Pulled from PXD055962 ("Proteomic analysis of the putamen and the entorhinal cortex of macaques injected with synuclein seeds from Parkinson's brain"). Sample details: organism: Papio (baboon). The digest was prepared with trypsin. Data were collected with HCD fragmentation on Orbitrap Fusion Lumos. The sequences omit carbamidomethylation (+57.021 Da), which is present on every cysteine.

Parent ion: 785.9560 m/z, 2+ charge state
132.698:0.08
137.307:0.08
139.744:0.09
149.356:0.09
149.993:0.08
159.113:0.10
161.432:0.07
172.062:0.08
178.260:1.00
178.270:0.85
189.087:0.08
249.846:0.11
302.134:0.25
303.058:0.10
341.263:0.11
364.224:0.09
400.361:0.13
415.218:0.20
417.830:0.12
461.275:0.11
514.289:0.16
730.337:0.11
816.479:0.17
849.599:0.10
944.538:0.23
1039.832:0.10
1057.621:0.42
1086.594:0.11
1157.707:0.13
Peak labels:
* 159.113 = a2
* 302.134 = b3
* 415.218 = b4
* 461.275 = y4
* 514.289 = b5
* 816.479 = y7
* 944.538 = y8
* 1057.621 = y9
Call: SVDLVIQELINTVK [probable, 90%]
Formula: C70H123N17O23
Calculated mass: 1569.8978 Da
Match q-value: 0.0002
Precursor neutral mass: 1569.897 Da
Order not shown by the fragments: S1-D3, E8-I10, N11-K14